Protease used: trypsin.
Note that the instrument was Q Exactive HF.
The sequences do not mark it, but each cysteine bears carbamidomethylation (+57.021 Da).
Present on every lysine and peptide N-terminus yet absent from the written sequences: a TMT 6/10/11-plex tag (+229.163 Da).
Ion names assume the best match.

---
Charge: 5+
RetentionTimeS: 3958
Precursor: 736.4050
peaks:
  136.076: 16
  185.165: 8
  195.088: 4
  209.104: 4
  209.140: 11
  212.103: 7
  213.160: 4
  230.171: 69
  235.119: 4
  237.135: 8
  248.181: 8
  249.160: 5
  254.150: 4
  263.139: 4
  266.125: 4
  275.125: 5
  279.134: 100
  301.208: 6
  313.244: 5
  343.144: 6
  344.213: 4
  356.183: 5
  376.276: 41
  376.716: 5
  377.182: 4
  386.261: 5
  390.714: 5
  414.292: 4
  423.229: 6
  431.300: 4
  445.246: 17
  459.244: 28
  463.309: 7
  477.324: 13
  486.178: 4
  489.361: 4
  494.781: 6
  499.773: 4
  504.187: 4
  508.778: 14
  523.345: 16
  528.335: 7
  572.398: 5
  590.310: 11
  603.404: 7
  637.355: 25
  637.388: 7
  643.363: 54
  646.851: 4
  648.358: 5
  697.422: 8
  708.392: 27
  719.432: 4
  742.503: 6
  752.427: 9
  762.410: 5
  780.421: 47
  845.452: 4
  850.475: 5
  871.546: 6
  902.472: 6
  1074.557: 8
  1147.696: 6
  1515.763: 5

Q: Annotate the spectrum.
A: cleaved tag (230.171), b4 (643.363), b5 (780.421), y1 (376.276), b6^2+ (459.244), y4 (708.392), y3 (637.355), Y immonium (136.076), b7^2+ (508.778), y2 (477.324), b8^2+ (590.310), HV-CO internal (209.140), a5 (752.427), HV internal (237.135), y8 (1074.557), PN internal (212.103), b3 (528.335), y5^2+ (423.229), PNM internal (343.144), b1 (301.208), y6 (902.472), HH internal (275.125), b5^2+ (390.714), y12 (1515.763), b5-H2O (762.410), b7-H2O^2+ (499.773), AGH internal (266.125), b2 (414.292), GH internal (195.088), b9^2+ (646.851), VY internal (263.139), y5 (845.452), HA internal (209.104)

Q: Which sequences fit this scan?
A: ALNDHHVYLEGTLLKPNMVTAGHACTK
Estimated confidence: 0.99